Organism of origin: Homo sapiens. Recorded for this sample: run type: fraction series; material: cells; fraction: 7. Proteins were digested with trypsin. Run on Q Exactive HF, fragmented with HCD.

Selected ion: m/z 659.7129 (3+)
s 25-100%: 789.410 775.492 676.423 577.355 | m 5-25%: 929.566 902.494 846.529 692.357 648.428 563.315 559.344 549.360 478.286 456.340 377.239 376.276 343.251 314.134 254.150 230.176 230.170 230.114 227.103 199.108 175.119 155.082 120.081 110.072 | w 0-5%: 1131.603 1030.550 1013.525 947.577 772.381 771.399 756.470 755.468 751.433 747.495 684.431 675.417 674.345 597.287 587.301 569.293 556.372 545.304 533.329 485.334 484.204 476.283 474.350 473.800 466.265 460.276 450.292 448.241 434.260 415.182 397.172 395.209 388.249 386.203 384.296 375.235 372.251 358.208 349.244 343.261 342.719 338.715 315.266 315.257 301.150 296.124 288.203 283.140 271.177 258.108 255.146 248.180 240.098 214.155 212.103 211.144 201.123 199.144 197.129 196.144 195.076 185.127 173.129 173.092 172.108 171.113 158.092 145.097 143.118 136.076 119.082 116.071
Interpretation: (tmt)-FTVVVATQLPESTSLR [99%]
Share of listed intensity explained: 80%
Bonds covered: 15 of 15
Protein match: NEDD8-activating enzyme E1 regulatory subunit (NAE1, Q13564)
Protein positions: 123-138
Species: Homo sapiens
Peak assignments: 120.081 is imm. F | 143.118 is internal-VA-CO | 145.097 is internal-AT-CO | 155.082 is internal-AT-H2O | 158.092 is y_1-NH3 | 171.113 is internal-VA | 173.092 is internal-AT | 173.129 is internal-TV-CO | 175.119 is y_1 | 199.108 is internal-PE-CO | 199.144 is internal-VV | 201.123 is internal-TV | 211.144 is internal-LP | 212.103 is internal-TQ-H2O | 227.103 is internal-PE | 230.114 is internal-TQ | 230.170 is whole tag | 271.177 is y_2-NH3 | 283.140 is internal-ATQ-H2O | 288.203 is y_2 | 296.124 is internal-PES-H2O | 301.150 is internal-ATQ | 314.134 is internal-PES | 349.244 is a_1 | 358.208 is y_3-NH3 | 375.235 is y_3 | 377.239 is b_1 | 386.203 is y_7-H2O++ | 395.209 is y_7++ | 415.182 is internal-PEST | 450.292 is a_2 | 460.276 is b_2-H2O | 476.283 is y_4 | 478.286 is b_2 | 545.304 is y_5-H2O | 549.360 is a_3 | 559.344 is b_3-H2O | 563.315 is y_5 | 577.355 is b_3 | 648.428 is a_4 | 674.345 is y_6-H2O | 676.423 is b_4 | 692.357 is y_6 | 747.495 is a_5 | 771.399 is y_7-H2O | 772.381 is y_7-NH3 | 775.492 is b_5 | 789.410 is y_7 | 846.529 is b_6 | 902.494 is y_8 | 929.566 is b_7-H2O | 947.577 is b_7 | 1013.525 is y_9-NH3 | 1030.550 is y_9 | 1131.603 is y_10